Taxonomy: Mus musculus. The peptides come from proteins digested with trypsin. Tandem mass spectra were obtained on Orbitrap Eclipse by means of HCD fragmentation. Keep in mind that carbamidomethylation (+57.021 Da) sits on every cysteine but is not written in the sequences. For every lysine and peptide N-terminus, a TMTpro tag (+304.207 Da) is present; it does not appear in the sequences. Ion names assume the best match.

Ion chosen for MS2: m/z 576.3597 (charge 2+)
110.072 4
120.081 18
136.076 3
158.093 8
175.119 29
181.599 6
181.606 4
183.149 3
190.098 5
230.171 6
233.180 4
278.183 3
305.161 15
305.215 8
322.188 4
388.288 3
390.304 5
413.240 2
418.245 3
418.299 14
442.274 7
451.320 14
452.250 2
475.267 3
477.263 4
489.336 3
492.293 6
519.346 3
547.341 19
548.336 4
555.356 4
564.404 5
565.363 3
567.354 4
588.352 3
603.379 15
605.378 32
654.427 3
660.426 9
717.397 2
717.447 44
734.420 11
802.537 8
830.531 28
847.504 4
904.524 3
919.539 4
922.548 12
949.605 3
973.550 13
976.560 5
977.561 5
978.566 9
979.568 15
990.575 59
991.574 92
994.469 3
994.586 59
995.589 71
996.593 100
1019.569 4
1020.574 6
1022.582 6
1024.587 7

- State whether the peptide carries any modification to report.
  The answer is no.

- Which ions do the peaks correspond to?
  175.119 y1, 322.188 y2, 492.293 y4, 605.378 y5, 734.420 y6, 418.299 b1, 547.341 b2, 660.426 b3, 717.447 b4, 830.531 b5, 158.093 y1-NH3, 305.161 y2-NH3, 418.245 y3-NH3, 475.267 y4-NH3, 588.352 y5-NH3, 717.397 y6-NH3, 390.304 a1, 519.346 a2, 802.537 a5, 567.354 parent-H2O^2, 413.240 int. ELGL, 120.081 imm. F, 305.215 tag ion

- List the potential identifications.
  LELGLFR
Confidence: near certain, 98%